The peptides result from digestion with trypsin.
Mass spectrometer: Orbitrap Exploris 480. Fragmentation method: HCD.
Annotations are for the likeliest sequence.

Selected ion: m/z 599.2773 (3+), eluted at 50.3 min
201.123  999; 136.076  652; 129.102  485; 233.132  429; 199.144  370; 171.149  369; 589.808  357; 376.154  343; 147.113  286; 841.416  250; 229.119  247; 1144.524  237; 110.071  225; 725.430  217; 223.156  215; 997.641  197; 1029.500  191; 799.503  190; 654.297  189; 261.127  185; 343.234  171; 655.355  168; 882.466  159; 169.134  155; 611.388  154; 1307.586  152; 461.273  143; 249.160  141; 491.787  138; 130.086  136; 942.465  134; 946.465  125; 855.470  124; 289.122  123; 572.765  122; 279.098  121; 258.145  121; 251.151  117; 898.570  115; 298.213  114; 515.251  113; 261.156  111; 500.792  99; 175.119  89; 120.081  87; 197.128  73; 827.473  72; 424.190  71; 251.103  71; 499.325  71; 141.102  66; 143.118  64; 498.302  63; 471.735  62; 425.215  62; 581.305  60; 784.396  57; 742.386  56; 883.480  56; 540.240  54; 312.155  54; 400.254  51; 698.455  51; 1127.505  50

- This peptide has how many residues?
  16 residues.

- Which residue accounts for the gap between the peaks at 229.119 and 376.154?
  Observed difference: 147.035. Matching residue: methionine (M) with oxidation. Residue mass: 147.035.

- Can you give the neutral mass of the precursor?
  Mass (neutral) 1794.810 Da, computed as (m/z − 1.00728) × 3.

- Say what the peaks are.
  - 147.113: y1 +K
- 261.156: y2 +N
- 461.273: y4 +SL
- 655.355: y6 +GH
- 784.396: y7 +E
- 841.416: y8 +G
- 942.465: y9 +T
- 471.735: y9²⁺
- 1029.500: y10 +S
- 515.251: y10²⁺
- 1144.524: y11 +D
- 572.765: y11²⁺
- 1307.586: y12 +Y
- 654.297: y12²⁺
- 229.119: b2 +DI
- 376.154: b3 +M(+15.99)
- 129.102: y1-H2O
- 130.086: y1-NH3
- 581.305: y5-NH3
- 1127.505: y11-NH3
- 312.155: b3-CH4SO
- 201.123: a2
- 233.132: int(IM(+15.99)-CO)
- 251.103: int(YD-CO)
- 261.127: int(IM(+15.99))
- 279.098: int(YD)
- 424.190: int(M(+15.99)IY)
- 110.071: imm H
- 136.076: imm Y

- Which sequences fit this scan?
  DIM(+15.99)IYDSTGEGHSLNK (prob. 0.99)